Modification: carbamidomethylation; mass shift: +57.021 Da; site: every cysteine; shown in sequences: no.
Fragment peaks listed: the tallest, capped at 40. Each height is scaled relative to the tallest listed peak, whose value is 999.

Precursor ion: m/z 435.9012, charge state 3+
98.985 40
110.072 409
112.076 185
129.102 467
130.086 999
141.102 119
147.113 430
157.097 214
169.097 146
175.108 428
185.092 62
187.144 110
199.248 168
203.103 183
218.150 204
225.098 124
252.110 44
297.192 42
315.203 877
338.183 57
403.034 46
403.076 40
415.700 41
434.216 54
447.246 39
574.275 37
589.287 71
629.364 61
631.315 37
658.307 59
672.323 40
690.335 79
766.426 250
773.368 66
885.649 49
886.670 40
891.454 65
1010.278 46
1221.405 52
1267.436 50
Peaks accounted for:
  147.113 y1 +K
  218.150 y2 +A
  315.203 y3 +P
  629.364 y6 +NTV
  766.426 y7 +H
  203.103 b2 +TT
  129.102 y1-H2O
  130.086 y1-NH3
  297.192 y3-H2O
  185.092 b2-H2O
  773.368 b7-H2O
  175.108 a2
  141.102 int. PA-CO
  169.097 int. PA
  225.098 int. SH
  252.110 int. HN
  338.183 int. LSH
  110.072 imm H
Plausible peptides:
* TTLSHHNTVPAK: near certain
Modifications: none
Theoretical neutral mass: 1304.6837 Da
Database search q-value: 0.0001
Measured neutral mass: 1304.682 Da
Order taken from the database: L3-H5, N7-V9

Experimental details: Sample from Schistosoma mansoni. Sample conditions: material: esophageal fragment; time: adult, 45 days after mouse infection. The peptides come from proteins digested with trypsin.